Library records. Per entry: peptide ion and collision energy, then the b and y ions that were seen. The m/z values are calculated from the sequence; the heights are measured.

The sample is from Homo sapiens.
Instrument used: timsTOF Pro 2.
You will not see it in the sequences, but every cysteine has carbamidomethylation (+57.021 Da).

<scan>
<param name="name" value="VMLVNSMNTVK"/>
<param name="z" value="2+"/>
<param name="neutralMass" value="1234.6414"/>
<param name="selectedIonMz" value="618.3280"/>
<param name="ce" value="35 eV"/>
<moz>231.116 344.200 347.229 443.269 461.272 592.312 679.344 775.384 793.387 892.456 1005.540 1136.580</moz>
<I>15 20 21 17 26 26 33 19 100 36 64 21</I>
<annotation>"b2" "b3" "y3" "b4" "y4" "y5" "y6" "b7" "y7" "y8" "y9" "y10"</annotation>
</scan>

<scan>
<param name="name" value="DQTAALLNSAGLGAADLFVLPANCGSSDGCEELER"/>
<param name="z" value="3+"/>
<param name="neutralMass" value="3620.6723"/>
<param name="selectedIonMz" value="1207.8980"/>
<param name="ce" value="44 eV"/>
<moz>304.162 416.178 487.215 504.209 546.288 600.299 675.331 713.383 756.788 827.426 840.833 946.909 985.495 1007.410 1094.442 1155.600 1170.018 1212.622 1238.495 1283.659 1290.589 1398.134 1582.807</moz>
<I>60 59 58 5 35 56 93 18 49 62 69 82 25 24 32 43 100 62 7 28 35 67 30</I>
<annotation>"y2" "b4" "b5" "y8++" "y4" "b6" "y5" "b7" "y13++" "b8" "y15++" "y17++" "b10" "y8" "y9" "b12" "y21++" "b13" "y11" "b14" "y24++" "y27++" "b17"</annotation>
</scan>

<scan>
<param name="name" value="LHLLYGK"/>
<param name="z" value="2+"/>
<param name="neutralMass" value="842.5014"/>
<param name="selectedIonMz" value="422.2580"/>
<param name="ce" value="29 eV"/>
<moz>251.150 367.198 477.318 480.282 593.366</moz>
<I>82 86 63 100 69</I>
<annotation>"b2" "y3" "b4" "y4" "y5"</annotation>
</scan>

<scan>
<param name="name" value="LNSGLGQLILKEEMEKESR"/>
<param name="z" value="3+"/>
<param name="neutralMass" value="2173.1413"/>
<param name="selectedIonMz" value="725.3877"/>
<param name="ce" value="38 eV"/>
<moz>262.151 315.166 372.188 390.189 454.711 485.272 519.289 583.280 648.331 670.352 696.364 752.906 779.372 783.436 816.935 828.437 845.446 896.520 901.988 908.414 930.498 957.006 974.014 1009.604 1031.036 1037.457 1165.552 1278.636 1391.720</moz>
<I>4 56 21 36 46 32 39 69 17 31 39 36 20 27 31 25 83 4 37 47 100 63 88 46 90 28 15 42 19</I>
<annotation>"y2" "b3" "b4" "y6++" "y7++" "b5" "y4" "y9++" "y5" "b7" "y11++" "y12++" "y6" "b8" "y13++" "b15++" "y14++" "b9" "y15++" "y7" "y16++" "b17++" "y17++" "b10" "y18++" "y8" "y9" "y10" "y11"</annotation>
</scan>

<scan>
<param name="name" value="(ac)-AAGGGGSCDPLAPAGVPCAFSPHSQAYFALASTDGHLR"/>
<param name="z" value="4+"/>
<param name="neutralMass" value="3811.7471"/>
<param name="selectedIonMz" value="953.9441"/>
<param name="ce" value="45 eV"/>
<moz>288.203 356.156 393.199 413.178 425.262 482.283 485.259 500.210 597.310 660.241 675.844 698.358 775.268 775.392 785.390 856.427 872.320 887.437 969.511 979.479 985.404 1040.548 1056.442 1088.532 1168.547 1187.617 1196.526 1217.074 1266.608 1295.119 1379.164 1380.621 1421.717</moz>
<I>70 77 68 79 37 100 63 66 19 46 84 54 68 68 51 66 32 56 56 63 50 15 30 53 33 27 44 59 16 25 62 23 26</I>
<annotation>"y2" "b5" "y7++" "b6" "y3" "y4" "y9++" "b7" "y5" "b8" "y12++" "y6" "b9" "y14++" "y7" "y8" "b10" "y16++" "y9" "y18++" "b11" "y10" "b12" "y20++" "y21++" "y11" "b25++" "y22++" "y23++" "y24++" "y26++" "b16" "y13"</annotation>
</scan>